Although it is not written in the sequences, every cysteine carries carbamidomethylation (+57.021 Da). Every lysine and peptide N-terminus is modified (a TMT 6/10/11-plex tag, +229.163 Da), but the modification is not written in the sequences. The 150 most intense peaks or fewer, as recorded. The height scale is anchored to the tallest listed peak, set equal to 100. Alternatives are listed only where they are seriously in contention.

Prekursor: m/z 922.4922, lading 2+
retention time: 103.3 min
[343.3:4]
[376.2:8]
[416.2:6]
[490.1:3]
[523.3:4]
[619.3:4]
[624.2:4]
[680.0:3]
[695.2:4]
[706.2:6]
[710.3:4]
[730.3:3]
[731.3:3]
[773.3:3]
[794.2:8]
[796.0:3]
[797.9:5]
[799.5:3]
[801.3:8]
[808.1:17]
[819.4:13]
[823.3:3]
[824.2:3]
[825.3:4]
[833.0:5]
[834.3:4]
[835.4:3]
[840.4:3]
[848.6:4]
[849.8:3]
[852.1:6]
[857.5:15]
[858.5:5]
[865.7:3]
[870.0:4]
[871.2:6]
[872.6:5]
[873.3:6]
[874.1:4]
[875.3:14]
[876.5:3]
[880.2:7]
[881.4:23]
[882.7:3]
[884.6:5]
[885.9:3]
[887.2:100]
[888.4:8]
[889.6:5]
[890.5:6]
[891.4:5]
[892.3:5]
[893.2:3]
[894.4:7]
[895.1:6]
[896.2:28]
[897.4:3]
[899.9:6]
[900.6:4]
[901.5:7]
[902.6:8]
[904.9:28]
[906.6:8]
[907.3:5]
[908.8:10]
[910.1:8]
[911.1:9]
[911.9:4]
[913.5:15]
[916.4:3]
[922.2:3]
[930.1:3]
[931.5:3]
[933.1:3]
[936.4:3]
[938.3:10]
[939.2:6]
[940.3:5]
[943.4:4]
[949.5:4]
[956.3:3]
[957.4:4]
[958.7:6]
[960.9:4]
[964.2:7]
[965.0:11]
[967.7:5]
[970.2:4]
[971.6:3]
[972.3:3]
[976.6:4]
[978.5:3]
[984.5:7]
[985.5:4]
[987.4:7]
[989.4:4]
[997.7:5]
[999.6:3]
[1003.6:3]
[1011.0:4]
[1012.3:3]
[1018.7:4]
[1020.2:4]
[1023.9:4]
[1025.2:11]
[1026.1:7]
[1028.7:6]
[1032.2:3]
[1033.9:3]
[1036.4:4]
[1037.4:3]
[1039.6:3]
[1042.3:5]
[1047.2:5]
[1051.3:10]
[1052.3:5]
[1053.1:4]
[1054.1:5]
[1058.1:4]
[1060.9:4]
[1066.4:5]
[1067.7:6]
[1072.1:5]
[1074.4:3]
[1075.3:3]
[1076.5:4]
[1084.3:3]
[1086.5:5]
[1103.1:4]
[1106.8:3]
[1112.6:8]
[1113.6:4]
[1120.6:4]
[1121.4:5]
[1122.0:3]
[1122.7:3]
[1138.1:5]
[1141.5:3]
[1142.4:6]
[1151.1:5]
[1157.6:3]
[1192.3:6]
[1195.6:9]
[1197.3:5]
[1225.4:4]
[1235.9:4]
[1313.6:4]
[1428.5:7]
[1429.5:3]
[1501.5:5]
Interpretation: LFESLPSYFDLQR (85%)
PTMs: only the fixed ones | Molecular formula: C84[13C]4H131N18[15N]O24 | Calculated mass: 1842.9719 Da | Error: -1.1 ppm | Explained intensity: 7% | Backbone bonds with an ion: 5 of 12 | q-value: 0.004 | Protein match: T-cell activation inhibitor, mitochondrial (TCAIM, Q66JZ4) | Taxon: Mus musculus | Observed mass: 1842.970 Da
Interpreted peaks: 343.3 b1; 416.2 y3; 619.3 b3; 819.4 b5; 913.5 parent-H2O++; 1003.6 b7; 1025.2 y8; 1026.1 y8 isotope; 1120.6 y9-H2O

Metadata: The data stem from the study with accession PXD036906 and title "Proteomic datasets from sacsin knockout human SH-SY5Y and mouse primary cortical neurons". Sample from Mus musculus. Proteolysis: trypsin. MS2 fragmentation method: CID. Low-resolution MS/MS; allow 0.5 m/z on fragment masses.